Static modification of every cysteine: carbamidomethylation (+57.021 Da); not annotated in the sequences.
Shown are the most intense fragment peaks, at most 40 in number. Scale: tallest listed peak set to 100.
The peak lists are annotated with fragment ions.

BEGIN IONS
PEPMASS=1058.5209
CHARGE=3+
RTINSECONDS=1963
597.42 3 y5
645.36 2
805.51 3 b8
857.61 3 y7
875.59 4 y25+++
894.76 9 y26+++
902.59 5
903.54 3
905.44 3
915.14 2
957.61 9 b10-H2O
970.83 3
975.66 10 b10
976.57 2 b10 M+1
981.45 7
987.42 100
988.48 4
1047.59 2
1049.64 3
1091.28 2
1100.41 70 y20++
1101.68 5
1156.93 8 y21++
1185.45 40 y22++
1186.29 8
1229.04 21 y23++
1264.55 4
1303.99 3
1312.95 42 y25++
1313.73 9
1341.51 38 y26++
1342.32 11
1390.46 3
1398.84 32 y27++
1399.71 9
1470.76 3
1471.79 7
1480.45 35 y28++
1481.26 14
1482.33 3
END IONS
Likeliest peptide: TIYDGPASGLPETSGQGTLKDDIFIGEYTK (good, 90%)
Modified residues: none | Chemical formula: C141H217N33O50 | Monoisotopic mass: 3172.5452 Da | Intensity explained: 61% | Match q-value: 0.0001 | Observed mass: 3172.541 Da | Order not fixed by the main ion series: T1-I2, P6-A7, P11-I23, F24-I25, G26-K30

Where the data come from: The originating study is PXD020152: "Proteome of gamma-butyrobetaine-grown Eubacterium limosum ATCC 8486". Sample origin: Eubacterium limosum. Sample conditions: strain: ATCC 8486; genome: CP019962.1; material: cells; treatment: gamma-butyrobetaine as growth substrate; dose: 50 mM; medium: defined anaerobic low salt medium. Digestion enzyme: trypsin. Mass spectrometer: Orbitrap Fusion. Expect fragment mass errors of up to 0.5 m/z.